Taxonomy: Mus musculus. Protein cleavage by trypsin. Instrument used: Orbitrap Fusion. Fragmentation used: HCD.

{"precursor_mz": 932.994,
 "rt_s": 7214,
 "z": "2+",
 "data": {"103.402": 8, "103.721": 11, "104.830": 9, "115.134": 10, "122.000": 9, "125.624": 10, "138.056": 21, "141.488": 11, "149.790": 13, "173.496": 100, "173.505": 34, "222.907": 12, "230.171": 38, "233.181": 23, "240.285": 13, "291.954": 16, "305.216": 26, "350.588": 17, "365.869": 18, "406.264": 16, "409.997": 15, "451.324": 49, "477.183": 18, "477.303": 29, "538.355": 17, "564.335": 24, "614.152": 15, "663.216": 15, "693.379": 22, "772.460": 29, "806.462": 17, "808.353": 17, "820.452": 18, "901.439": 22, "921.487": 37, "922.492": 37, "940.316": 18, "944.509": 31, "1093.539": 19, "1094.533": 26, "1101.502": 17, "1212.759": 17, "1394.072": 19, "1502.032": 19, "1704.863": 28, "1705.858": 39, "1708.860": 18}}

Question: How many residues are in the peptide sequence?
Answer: It has 12 residues.

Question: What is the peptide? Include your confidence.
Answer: (+304.21)-TSAEIDGDFSSK(+304.21)
Estimated probability: 98%

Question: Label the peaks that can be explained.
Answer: cleaved tag = 305.216 | b(1) = 406.264 | y(1) = 451.324 | y(2) = 538.355 | b(3) = 564.335 | b(4) = 693.379 | y(4) = 772.460 | b(5) = 806.462 | b(6) = 921.487 | b(6) iso1 = 922.492 | y(6) = 944.509 | b(8) = 1093.539 | b(8) iso1 = 1094.533

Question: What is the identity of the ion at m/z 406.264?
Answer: At m/z 406.264: b(1), corresponding to the first residue (T), charge 1+.